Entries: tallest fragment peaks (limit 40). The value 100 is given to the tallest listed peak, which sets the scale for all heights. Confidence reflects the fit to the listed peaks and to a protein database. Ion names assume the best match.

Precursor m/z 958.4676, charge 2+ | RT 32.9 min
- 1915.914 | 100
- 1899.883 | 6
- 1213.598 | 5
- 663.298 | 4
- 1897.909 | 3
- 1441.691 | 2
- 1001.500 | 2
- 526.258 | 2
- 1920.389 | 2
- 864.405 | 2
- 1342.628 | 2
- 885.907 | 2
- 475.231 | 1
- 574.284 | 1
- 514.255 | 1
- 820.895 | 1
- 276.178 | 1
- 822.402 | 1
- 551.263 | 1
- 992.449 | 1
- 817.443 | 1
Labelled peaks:
m/z 526.258: y4
m/z 663.298: y5
m/z 1213.598: y11
m/z 1342.628: y12
m/z 1441.691: y13
m/z 864.405: y16(2+)
m/z 574.284: b6
m/z 820.895: b16(2+)
m/z 1915.914: parent
Peptide call: TSSAQVEGGVHSLHSYEK 90%
PTMs: none
Molecular formula: C81H126N24O30
Calculated monoisotopic mass: 1914.9072 Da
Precursor error: +7.0 ppm
Matched intensity: 84%
Organism: Homo sapiens
Precursor neutral mass: 1914.921 Da
Residues whose order the peaks leave open: T1-S2, S3-Q5, G8-L13, S15-Y16, E17-K18

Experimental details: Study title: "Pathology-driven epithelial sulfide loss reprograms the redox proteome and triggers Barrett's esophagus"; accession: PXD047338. Sample source (organism): Homo sapiens. The study examines protein persulfidation and total proteome changes in esophageal epithelium across healthy squamous, reflux-exposed (GERD) and metaplastic (Barrett's esophagus) tissue from patients. Experimental models altering hydrogen sulfide levels are also used. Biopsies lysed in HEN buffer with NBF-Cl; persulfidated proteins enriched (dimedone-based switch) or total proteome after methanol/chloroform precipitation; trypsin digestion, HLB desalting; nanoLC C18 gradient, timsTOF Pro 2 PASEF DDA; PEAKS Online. Sample conditions: material: esophageal biopsy. Proteins were subjected to digestion with trypsin. The mass spectrometer was timsTOF Pro 2.